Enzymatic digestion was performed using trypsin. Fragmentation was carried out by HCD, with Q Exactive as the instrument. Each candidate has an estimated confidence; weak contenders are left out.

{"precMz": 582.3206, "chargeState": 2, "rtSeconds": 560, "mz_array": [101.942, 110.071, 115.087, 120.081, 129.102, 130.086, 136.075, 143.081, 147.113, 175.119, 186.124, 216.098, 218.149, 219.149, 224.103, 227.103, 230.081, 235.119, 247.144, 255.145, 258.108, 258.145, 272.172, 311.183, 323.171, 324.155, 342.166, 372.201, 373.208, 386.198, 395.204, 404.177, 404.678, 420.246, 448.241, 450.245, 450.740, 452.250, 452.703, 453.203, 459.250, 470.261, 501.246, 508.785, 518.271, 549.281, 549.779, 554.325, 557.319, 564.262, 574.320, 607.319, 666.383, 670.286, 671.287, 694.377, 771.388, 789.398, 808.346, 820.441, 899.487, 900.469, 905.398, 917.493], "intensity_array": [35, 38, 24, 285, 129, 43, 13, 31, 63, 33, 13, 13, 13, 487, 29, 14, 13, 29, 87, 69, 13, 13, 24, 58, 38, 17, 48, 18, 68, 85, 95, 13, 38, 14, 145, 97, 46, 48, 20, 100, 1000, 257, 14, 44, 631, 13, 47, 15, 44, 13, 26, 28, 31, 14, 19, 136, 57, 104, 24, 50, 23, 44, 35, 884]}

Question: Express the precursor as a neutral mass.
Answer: (m/z − 1.00728) × 2 = 1162.627 Da.

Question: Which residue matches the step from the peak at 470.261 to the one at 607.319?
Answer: gap=137.058; residue=histidine (H); residue mass=137.059

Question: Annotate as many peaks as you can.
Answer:
- 147.11: y1
- 373.21: y3
- 470.26: y4
- 607.32: y5
- 820.44: y7
- 917.49: y8
- 459.25: y8++
- 508.79: y9++
- 247.14: b2
- 557.32: b5
- 694.38: b6
- 129.10: y1-H2O
- 130.09: y1-NH3
- 258.15: y2-H2O
- 452.25: y4-H2O
- 899.49: y8-H2O
- 900.47: y8-NH3
- 450.25: y8-H2O++
- 450.74: y8-NH3++
- 219.15: a2
- 666.38: a6
- 227.10: internal PE
- 235.12: internal HP
- 311.18: internal PGR
- 324.16: internal PPE
- 448.24: internal PGRH
- 110.07: imm. H
- 120.08: imm. F

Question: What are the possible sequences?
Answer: FVPGRHPPEK
Certainty: 99%

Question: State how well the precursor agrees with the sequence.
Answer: A theoretical m/z of 582.3196 puts the error at +1.6 ppm.

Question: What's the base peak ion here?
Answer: Peak m/z 459.250 -> y8++: the last 8 residues (PGRHPPEK), charge 2+.

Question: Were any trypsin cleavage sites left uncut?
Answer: 1 missed, following R5.